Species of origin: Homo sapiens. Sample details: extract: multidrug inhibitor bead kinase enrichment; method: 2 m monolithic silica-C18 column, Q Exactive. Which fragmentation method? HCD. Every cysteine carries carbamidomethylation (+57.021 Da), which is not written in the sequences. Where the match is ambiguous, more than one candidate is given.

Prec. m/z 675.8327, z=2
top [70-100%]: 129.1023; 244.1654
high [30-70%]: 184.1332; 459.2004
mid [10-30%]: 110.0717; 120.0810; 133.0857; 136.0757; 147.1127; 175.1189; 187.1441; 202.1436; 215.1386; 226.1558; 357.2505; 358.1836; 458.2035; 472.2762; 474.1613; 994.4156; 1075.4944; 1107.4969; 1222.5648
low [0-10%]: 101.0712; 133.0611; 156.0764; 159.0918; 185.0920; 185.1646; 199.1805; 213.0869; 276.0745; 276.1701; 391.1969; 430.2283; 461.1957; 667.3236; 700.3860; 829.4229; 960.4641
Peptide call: KFDMELDDLPK
P(correct): 99%
Mods: none
Mass error: -2.1 ppm
Explained intensity: 52%
Bond coverage: 9 of 10
From protein: Mitogen-activated protein kinase 1 (MAPK1, P28482)
Position in protein: 330-340
Observed mass: 1349.651 Da
Order taken from the database: L6-D7
Assignments:
| m/z | ion |
|---|---|
| 147.1127 | y1 |
| 244.1654 | y2 |
| 357.2505 | y3 |
| 472.2762 | y4 |
| 700.3860 | y6 |
| 829.4229 | y7 |
| 960.4641 | y8 |
| 1075.4944 | y9 |
| 1222.5648 | y10 |
| 276.1701 | b2 |
| 391.1969 | b3 |
| 994.4156 | b8 |
| 1107.4969 | b9 |
| 129.1023 | y1-H2O |
| 226.1558 | y2-H2O |
| 667.3236 | prec-NH3²⁺ |
| 120.0810 | imm F |